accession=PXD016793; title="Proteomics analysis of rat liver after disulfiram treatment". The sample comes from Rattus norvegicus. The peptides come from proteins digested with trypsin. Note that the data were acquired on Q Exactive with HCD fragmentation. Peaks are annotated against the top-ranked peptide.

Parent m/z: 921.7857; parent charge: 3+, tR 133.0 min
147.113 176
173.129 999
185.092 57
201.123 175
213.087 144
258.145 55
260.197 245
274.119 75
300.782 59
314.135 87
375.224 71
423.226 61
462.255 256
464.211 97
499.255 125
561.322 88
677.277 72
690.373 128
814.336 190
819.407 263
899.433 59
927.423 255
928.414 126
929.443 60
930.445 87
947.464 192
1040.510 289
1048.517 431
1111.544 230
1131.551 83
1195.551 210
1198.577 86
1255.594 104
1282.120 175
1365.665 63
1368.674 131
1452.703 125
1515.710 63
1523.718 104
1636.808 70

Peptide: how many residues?
Length: 25 residues.

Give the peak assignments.
147.11: y1, 173.13: a2, 185.09: internal-PD-CO, 201.12: b2, 213.09: internal-PD, 258.15: internal-SGL, 260.20: y2, 314.14: internal-PDT, 375.22: y3, 462.26: y4, 561.32: y5, 677.28: internal-PDTYAE, 690.37: y6, 819.41: y7, 930.45: y8-NH3, 947.46: y8, 1048.52: y9, 1131.55: y10-CH4SO, 1195.55: y10, 1282.12: y23^2, 1365.67: y12, 1452.70: y13, 1523.72: y14, 1636.81: y15

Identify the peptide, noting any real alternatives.
SIPDTYAEHLIASGLM(+15.99)TQEEVSDIK (high)